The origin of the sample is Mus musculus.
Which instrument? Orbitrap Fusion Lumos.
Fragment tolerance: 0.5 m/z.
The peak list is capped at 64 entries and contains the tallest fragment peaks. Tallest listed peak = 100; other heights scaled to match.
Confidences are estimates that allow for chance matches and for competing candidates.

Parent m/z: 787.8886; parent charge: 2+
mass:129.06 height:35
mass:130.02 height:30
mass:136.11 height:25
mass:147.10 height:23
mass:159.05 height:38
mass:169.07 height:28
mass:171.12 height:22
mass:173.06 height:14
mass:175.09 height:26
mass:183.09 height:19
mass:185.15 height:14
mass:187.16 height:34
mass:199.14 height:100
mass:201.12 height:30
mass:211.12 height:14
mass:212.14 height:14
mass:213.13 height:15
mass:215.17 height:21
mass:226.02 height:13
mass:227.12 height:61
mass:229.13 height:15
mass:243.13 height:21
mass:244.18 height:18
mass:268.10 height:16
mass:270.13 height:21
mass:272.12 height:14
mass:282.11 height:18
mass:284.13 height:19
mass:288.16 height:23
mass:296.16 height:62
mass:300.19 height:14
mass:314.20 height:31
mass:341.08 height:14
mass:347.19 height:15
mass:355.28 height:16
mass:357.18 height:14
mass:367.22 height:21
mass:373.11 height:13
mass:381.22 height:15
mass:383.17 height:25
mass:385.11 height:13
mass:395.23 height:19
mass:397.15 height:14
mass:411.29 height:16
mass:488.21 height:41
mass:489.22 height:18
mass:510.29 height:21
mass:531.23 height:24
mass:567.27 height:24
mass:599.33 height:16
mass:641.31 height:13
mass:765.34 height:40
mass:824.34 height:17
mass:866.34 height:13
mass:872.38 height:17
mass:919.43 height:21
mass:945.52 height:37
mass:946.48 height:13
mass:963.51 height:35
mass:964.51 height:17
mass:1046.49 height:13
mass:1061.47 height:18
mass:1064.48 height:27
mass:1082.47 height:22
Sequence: LLSVTPTS[Phospho]EGYSIK
Confidence in the match: high
Also possible: LLSVTPT[Phospho]SEGYSIK [very low]
Localization is not certain.
Calculated mass: 1573.7641 Da
Share of listed intensity explained: 41%
Species: Mus musculus
Precursor neutral mass: 1573.763 Da
Marked peaks for the first candidate:
129.06: y1-H2O
136.11: imm. Y
147.10: y1
199.14: a2
227.12: b2
243.13: y2-NH3
296.16: b3-H2O
314.20: b3
347.19: y3
385.11: a4
395.23: b4-H2O
510.29: y4
531.23: y9 2+
567.27: y5
765.34: y7-H3PO4
866.34: y8-H3PO4
963.51: y9-H3PO4
1061.47: y9
1064.48: y10-H3PO4